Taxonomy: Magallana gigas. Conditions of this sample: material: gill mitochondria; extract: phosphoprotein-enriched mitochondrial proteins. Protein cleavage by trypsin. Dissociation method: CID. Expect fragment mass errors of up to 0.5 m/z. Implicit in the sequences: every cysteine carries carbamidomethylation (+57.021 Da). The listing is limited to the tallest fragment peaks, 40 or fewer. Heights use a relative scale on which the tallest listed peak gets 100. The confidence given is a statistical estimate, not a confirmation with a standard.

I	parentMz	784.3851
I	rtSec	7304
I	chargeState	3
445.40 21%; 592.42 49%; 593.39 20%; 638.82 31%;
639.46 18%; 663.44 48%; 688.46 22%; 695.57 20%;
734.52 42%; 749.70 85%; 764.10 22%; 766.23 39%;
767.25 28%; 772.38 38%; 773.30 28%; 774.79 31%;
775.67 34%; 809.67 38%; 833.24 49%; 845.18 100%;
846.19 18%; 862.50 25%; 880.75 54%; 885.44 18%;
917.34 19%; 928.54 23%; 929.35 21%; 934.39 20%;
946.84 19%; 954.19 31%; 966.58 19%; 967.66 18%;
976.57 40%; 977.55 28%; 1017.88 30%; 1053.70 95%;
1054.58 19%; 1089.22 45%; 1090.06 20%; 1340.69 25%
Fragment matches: [(445.40, "y4"), (592.42, "y5"), (593.39, "y5 isotope"), (638.82, "b13²⁺"), (663.44, "y6"), (688.46, "b14²⁺"), (695.57, "y13²⁺"), (734.52, "y7"), (809.67, "y15²⁺ or b16²⁺"), (845.18, "y16²⁺ or b17²⁺"), (862.50, "y8"), (880.75, "b18²⁺"), (917.34, "y18²⁺"), (954.19, "b19²⁺"), (976.57, "y9"), (977.55, "y9 isotope"), (1017.88, "b20²⁺"), (1053.70, "b21²⁺"), (1089.22, "b22²⁺")]
Best candidate: STLGCSGADISNIVNQAAFQAAR (0.90)
Calculated monoisotopic mass: 2350.1336 Da | Error: -0.0 ppm | Explained intensity: 56% | Organism: Magallana gigas | Precursor neutral mass: 2350.133 Da | Residues the ladder does not order: S1-C5, S6-I10, S11-I13